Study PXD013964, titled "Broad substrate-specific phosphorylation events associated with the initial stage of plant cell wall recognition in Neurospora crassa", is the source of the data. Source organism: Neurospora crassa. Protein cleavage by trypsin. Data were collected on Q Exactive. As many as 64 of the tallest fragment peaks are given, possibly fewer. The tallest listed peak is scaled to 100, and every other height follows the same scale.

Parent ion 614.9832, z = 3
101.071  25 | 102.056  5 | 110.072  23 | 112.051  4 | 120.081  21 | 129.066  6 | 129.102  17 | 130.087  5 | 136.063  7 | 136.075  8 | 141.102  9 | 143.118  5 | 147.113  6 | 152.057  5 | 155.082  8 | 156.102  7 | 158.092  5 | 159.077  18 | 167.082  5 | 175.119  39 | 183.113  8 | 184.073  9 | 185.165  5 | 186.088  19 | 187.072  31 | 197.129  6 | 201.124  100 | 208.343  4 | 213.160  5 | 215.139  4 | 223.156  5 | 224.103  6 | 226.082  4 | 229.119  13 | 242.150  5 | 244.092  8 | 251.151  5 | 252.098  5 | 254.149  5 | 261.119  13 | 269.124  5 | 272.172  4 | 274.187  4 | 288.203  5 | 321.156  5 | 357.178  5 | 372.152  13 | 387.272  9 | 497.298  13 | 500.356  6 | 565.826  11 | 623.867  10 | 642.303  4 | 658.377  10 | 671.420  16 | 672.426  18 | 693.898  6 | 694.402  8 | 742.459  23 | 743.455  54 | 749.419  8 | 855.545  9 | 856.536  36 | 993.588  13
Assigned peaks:
ion	m/z
y1+	175.119
y2+	288.203
b2+	129.066
b3+	186.088
b5+	372.152
a2+	101.071
a3+	158.092
imm. H	110.072
imm. Y	136.075
Match: GAGADDYNARAIRHSLR
Probability correct: 90%
Mods: none; Elemental formula: C76H123N29O25; Monoisotopic mass: 1841.9245 Da; Precursor mass error: +1.8 ppm; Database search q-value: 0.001; Protein match: Uncharacterized protein (NCU05578, Q7S6Y5); Taxon: Neurospora crassa; Residues whose order the peaks leave open: G1-A2, A4-D5, D6-S15